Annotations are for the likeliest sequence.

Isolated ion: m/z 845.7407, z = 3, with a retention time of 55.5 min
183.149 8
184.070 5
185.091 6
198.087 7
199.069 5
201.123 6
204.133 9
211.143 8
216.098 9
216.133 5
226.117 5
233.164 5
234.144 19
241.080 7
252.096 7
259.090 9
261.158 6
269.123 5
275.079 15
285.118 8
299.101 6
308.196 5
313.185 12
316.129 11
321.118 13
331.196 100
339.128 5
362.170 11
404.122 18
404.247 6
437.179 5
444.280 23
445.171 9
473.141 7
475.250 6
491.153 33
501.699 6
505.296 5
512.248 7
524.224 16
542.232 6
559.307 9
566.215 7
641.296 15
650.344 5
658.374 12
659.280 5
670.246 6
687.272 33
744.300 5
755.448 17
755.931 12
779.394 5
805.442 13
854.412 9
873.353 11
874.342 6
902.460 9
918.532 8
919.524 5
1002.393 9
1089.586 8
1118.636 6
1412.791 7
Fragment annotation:
183.149 → internal-IP-CO
185.091 → internal-SP
198.087 → internal-SQ-H2O
201.123 → internal-SL
211.143 → internal-IP
216.098 → internal-SQ
216.133 → y2-H2O+
233.164 → internal-LF-CO
234.144 → y2+
241.080 → internal-EE-H2O
259.090 → internal-EE
261.158 → internal-LF
275.079 → b2+
313.185 → y3-H2O+
316.129 → internal-WE
331.196 → y3+
362.170 → internal-FVD
404.122 → b3+
444.280 → y4+
445.171 → internal-WEE
473.141 → b4-H2O+
475.250 → internal-LFVD
491.153 → b4+
512.248 → internal-PVWE
559.307 → y5+
658.374 → y6+
659.280 → a6+
687.272 → b6+
805.442 → y7+
873.353 → b7+
918.532 → y8+
1002.393 → b8+
1118.636 → y10+
Rank 1: (+57.02)-C(+57.02)GESPVWEEASQSLLFVDIPSK, moderate
Measured neutral mass: 2534.200 Da

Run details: Sample conditions: genotype: wild type. Digestion of the proteins employed trypsin. Fragmentation used: HCD.